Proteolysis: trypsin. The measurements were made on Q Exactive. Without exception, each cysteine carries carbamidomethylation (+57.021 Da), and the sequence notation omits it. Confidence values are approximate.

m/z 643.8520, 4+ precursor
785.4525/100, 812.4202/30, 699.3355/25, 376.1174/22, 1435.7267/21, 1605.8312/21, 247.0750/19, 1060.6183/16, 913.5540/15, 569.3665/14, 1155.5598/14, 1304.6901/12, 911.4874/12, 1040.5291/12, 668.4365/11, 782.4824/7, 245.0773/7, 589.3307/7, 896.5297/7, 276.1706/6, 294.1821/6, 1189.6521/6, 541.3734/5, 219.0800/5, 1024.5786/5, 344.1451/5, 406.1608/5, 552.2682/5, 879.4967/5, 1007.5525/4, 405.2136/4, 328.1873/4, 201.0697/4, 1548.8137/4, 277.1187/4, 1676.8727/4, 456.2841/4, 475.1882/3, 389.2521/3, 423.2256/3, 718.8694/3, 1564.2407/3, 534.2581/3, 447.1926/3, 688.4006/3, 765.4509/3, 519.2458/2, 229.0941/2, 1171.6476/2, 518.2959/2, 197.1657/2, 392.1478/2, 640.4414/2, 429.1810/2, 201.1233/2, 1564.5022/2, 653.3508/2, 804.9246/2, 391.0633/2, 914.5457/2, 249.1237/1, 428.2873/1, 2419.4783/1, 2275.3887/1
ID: KIDVLVNNAGIMDEFKPVAEITR
Certainty: secure
Modified residues: none | Molecular formula: C114H190N30O35S | Theoretical neutral mass: 2571.3731 Da | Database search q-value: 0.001 | Peptide ends: one end was not made by the enzyme | Order not fixed by the main ion series: K1-V4, T22-R23
Interpreted peaks:
mz,ion
219.0800,internal MD-CO
229.0941,internal NN
245.0773,internal DE
247.0750,internal MD
249.1237,internal EF-CO
276.1706,y_2
277.1187,internal EF
328.1873,internal IDV
376.1174,internal MDE
389.2521,y_3
392.1478,internal DEF
405.2136,internal EFK
428.2873,a_4
456.2841,b_4
518.2959,y_4
541.3734,a_5
569.3665,b_5
589.3307,y_5
640.4414,a_6
668.4365,b_6
688.4006,y_6
765.4509,b_7-NH3
782.4824,b_7
785.4525,y_7
879.4967,b_8-NH3
896.5297,b_8
913.5540,y_8
1007.5525,b_10-NH3
1024.5786,b_10
1060.6183,y_9
1171.6476,y_10-H2O
1189.6521,y_10
1304.6901,y_11
1435.7267,y_12
1548.8137,y_13
1605.8312,y_14
1676.8727,y_15